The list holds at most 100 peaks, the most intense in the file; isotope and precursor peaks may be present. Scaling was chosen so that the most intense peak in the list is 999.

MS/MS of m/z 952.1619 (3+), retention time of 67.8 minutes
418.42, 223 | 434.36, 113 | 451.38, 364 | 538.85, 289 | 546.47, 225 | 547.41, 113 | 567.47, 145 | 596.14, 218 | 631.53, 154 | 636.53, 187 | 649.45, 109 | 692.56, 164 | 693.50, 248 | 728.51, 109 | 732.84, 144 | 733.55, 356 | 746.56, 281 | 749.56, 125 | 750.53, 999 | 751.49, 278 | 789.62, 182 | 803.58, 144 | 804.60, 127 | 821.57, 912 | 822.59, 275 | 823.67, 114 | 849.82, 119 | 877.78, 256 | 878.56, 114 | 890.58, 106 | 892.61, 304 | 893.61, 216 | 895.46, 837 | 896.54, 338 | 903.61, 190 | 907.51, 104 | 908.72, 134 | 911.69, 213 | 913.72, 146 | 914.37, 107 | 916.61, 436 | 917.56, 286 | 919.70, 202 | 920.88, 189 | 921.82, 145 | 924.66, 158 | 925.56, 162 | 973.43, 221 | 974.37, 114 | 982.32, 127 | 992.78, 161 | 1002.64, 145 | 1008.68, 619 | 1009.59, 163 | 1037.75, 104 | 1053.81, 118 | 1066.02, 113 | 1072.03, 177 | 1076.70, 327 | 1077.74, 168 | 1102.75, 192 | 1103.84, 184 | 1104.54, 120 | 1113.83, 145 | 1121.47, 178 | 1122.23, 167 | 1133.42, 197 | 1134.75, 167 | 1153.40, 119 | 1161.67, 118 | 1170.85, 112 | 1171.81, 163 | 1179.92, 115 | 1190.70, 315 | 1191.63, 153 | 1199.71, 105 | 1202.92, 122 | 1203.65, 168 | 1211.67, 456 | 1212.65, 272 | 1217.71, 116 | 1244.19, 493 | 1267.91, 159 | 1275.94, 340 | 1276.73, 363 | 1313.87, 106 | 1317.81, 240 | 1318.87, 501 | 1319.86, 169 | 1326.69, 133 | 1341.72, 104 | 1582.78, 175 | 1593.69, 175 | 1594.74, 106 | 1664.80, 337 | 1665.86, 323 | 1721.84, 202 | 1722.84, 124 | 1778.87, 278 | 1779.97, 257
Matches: {"[+304.2054]-IQSLGLGEDW[+31.9898]SAAGGPSAAGGGQK[+304.2054]": "good"}
Modified residues: an iTRAQ 8-plex tag on the N-terminus, dioxidation on W10 and an iTRAQ 8-plex tag on K24
Monoisotopic mass: 2853.4718 Da
Share of listed intensity explained: 46%
Bonds covered: 17 of 23
Measured neutral mass: 2853.464 Da
Peak identities: 418.42 [b1], 434.36 [y1-NH3], 451.38 [y1], 538.85 [y9 2+], 546.47 [b2], 567.47 [y10 2+], 596.14 [y11 2+], 631.53 [y12 2+], 636.53 [y3], 693.50 [y4], 728.51 [b4-H2O], 746.56 [b4], 750.53 [y5], 751.49 [y5 isotope], 803.58 [b5], 821.57 [y6], 822.59 [y6 isotope], 892.61 [y7], 893.61 [y7 isotope], 916.61 [b6], 917.56 [b6 isotope], 982.32 [b17 2+], 1008.68 [b18-H2O 2+], 1076.70 [y9], 1077.74 [y9 isotope], 1102.75 [b8], 1190.70 [y11], 1191.63 [y11 isotope], 1199.71 [b9-H2O], 1202.92 [b23 2+], 1217.71 [b9], 1664.80 [b13], 1665.86 [b13 isotope], 1721.84 [b14], 1722.84 [b14 isotope], 1778.87 [b15], 1779.97 [b15 isotope]

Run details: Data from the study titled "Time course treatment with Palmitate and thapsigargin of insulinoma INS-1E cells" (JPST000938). Sample origin: Rattus rattus. Digestion of the proteins employed trypsin. Mass spectrometer LTQ Orbitrap Velos, fragmentation CID. Expect fragment mass errors of up to 0.5 m/z.